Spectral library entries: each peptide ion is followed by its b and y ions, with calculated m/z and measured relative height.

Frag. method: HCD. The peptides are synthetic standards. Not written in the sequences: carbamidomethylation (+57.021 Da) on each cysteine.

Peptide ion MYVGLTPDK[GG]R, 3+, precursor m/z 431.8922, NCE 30
175.1190	10	y1
295.1111	21	b2
315.1719	48	y4(2+)
365.6957	8	y5(2+)
394.1795	3	b3
417.2568	62	y2
451.2010	12	b4
500.2827	1	y8(2+)
532.2838	19	y3
564.2850	4	b5
629.3365	100	y4
730.3842	16	y5
843.4683	4	y6
900.4897	18	y7

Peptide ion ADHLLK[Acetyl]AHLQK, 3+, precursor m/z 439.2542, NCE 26
147.1128	50	y1
187.0713	23	b2
263.1608	27	y4(2+)
275.1714	13	y2
298.6794	7	y5(2+)
324.1302	83	b3
360.7056	13	b6(2+)
383.7321	27	y6(2+)
388.2554	33	y3
437.2143	50	b4
440.2742	87	y7(2+)
464.7536	70	b8(2+)
496.8162	97	y8(2+)
521.2957	37	b9(2+)
525.3143	43	y4
550.2984	37	b5
565.3456	100	y9(2+)
585.3250	47	b10(2+)
596.3515	53	y5
622.8591	23	y10(2+)
720.4039	20	b6
766.4570	40	y6
791.4410	17	b7
879.5411	27	y7
992.6251	7	y8

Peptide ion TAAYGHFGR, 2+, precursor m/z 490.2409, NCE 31
173.0921	88	b2
175.1190	6	y1
232.1404	10	y2
244.1292	42	b3
258.6375	16	y4(2+)
287.1483	22	y5(2+)
368.6799	38	y6(2+)
379.2088	26	y3
404.1985	49	y7(2+)
439.7170	25	y8(2+)
464.2140	1	b5
516.2678	22	y4
573.2892	100	y5
601.2729	2	b6
736.3525	70	y6
748.3413	1	b7
807.3896	85	y7
878.4268	8	y8

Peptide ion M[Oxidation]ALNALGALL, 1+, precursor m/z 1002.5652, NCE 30
219.0798	25	b2
332.1638	45	b3
446.2068	33	b4
517.2439	100	b5
630.3279	22	b6
687.3494	14	b7
758.3865	30	b8
871.4706	7	b9